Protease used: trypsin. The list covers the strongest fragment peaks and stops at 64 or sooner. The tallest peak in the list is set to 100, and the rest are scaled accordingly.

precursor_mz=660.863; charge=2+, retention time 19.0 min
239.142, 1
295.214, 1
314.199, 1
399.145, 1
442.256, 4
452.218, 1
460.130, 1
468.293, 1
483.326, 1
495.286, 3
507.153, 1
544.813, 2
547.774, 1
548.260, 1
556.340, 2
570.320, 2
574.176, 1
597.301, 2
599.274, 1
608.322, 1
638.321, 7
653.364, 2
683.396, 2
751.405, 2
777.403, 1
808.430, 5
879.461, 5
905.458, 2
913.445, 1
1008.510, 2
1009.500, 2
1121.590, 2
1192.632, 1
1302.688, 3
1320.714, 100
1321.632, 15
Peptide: KAIEAGISVYNR 0.99
Elemental formula: C58H97N17O18; Explained intensity: 75%; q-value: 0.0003
What each peak is: 1320.71 prec; 638.32 y(5); 808.43 y(7); 879.46 y(8); 442.26 b(4); 495.29 b(5)-H2O; 683.40 b(7); 1008.51 y(9); 751.41 y(6); 1121.59 y(10); 570.32 b(6); 1192.63 y(11); 452.22 y(3); 295.21 b(3)-H2O